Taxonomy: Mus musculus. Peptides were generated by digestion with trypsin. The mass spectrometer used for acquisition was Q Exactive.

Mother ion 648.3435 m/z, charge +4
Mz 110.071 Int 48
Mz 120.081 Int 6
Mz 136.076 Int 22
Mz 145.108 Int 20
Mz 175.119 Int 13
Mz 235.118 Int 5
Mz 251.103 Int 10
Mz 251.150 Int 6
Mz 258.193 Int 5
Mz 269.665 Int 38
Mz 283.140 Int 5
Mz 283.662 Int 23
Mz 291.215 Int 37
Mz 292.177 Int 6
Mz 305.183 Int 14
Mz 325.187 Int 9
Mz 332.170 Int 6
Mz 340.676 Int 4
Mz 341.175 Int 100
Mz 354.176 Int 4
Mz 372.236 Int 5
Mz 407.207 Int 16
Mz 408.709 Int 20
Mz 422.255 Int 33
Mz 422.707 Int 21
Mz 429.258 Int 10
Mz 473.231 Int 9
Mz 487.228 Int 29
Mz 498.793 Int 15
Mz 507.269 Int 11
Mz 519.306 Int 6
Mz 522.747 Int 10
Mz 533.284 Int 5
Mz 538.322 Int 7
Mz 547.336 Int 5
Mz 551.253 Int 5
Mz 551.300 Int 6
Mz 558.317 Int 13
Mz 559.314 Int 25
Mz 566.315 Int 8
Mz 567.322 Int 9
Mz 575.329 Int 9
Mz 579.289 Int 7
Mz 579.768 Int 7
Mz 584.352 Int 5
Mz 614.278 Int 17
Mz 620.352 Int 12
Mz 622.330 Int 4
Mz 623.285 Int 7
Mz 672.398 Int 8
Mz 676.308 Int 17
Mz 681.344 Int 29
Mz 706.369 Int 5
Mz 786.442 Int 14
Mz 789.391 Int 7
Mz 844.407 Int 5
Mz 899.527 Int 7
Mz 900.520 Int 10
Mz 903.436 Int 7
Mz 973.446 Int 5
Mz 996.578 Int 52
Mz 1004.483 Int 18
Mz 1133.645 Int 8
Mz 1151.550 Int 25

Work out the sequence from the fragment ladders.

With m/z 648.3435 and charge 4+, the precursor has a neutral mass of 2589.345 Da.

y ions read from the C-terminal end; the starting point is water plus a proton (19.018):
y1 291.215: +272.197 = K(+144.10)
y2 422.255: +131.040 = M
y3 559.314: +137.059 = H
y4 672.398: +113.084 = L/I
y5 786.442: +114.044 = N
y6 899.527: +113.085 = L/I
y7 996.578: +97.051 = P
y8 1133.645: +137.067 = H
From the final y ion to the whole peptide (MH+): 1456.71 = an unassigned stretch

Beginning at a proton (1.007), read the b ions from the N-terminus:
b2 372.236: +371.229 = a gap consistent with A + R, or L/I + N, or Q + V, after taking off the terminal +144.10
b3 429.258: +57.022 = G
b4 566.315: +137.057 = H
b5 681.344: +115.029 = D
b6 844.407: +163.063 = Y
b7 973.446: +129.039 = E

From b 973.446, y 1133.645 and the neutral mass: 484.27 = an unassigned stretch

Partial sequence: [gap 371.229]GHDYE[gap 484.27]HPLNLHMK(itraq4). Each L may be isoleucine.

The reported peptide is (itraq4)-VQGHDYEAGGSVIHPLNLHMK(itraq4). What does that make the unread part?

(itraq4)-VQ accounts for the 371.229 gap (calc. 371.229).
AGGSVI accounts for the 484.27 gap (calc. 484.265).
Its calculated mass is 2589.337 Da, and the precursor gives 2589.345.

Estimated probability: 0.99
Fragment matches: 110.071 is H immonium, 136.076 is Y immonium, 145.108 is tag ion, 235.118 is int. HP, 251.150 is int. IH, 283.662 is b4^2+, 291.215 is y1, 325.187 is int. PLN, 332.170 is b5-H2O^2+, 341.175 is b5^2+, 372.236 is b2, 422.255 is y2, 422.707 is b6^2+, 429.258 is b3, 487.228 is b7^2+, 498.793 is y7^2+, 522.747 is b8^2+, 538.322 is a4, 551.253 is b9^2+, 559.314 is y3, 566.315 is b4, 567.322 is y8^2+, 575.329 is int. PLNLH, 579.768 is b10^2+, 614.278 is b11-H2O^2+, 623.285 is b11^2+, 672.398 is y4, 681.344 is b5, 706.369 is int. PLNLHM, 786.442 is y5, 844.407 is b6, 899.527 is y6, 973.446 is b7, 996.578 is y7, 1133.645 is y8